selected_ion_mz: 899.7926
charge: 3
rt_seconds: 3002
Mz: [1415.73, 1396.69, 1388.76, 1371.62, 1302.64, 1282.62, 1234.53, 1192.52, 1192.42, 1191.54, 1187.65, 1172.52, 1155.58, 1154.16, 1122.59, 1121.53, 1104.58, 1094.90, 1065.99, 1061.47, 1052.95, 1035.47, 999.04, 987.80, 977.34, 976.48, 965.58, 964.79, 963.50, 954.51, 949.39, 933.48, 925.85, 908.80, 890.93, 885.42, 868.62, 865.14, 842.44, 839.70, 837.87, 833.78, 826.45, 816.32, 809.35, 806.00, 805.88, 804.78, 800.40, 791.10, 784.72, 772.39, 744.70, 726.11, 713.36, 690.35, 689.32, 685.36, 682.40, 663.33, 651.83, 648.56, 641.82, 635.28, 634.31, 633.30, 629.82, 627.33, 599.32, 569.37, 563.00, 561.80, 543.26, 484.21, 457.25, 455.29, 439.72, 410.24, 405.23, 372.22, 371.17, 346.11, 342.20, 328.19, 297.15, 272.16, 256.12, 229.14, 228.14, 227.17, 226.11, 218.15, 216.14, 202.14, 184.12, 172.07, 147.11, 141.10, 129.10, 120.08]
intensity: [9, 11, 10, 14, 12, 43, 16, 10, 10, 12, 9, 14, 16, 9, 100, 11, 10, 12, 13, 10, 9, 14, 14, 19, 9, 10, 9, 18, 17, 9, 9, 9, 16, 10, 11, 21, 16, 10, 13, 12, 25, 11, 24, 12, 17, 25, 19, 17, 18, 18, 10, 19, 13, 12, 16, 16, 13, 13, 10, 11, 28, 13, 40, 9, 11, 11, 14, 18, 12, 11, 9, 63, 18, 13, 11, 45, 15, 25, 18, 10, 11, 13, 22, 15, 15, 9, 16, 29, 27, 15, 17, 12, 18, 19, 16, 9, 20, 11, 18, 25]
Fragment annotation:
imm F: 120.08
y(1)-H2O: 129.10
y(1): 147.11
internal ALS: 272.16
b(3): 342.20
internal PAGAL: 410.24
b(4): 455.29
y(11) 2+: 561.80
y(12)-NH3 2+: 633.30
y(12) 2+: 641.82
b(6): 682.40
y(6): 713.36
y(7): 826.45
b(7): 842.44
y(9): 954.51
y(11)-H2O: 1104.58
y(11): 1122.59
b(11): 1155.58
y(12): 1282.62
b(12): 1302.64
b(13): 1415.73
Peptide candidates:
1) IDILINC[+57.0215]AAGNFLC[+57.0215]PAGALSFNAFK (confident, 99%)
Molecular formula: C122H189N31O34S2 | Theoretical neutral mass: 2696.3455 Da | Backbone bonds with an ion: 12 of 24 | Organism: Homo sapiens | Measured neutral mass: 2696.356 Da

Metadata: The sample originates from Homo sapiens. Recorded for this sample: strain: HepaRG; material: differentiated HepaRG cells. Digestion protease: trypsin. The experiment used 6550 iFunnel Q-TOF LC/MS as its mass spectrometer.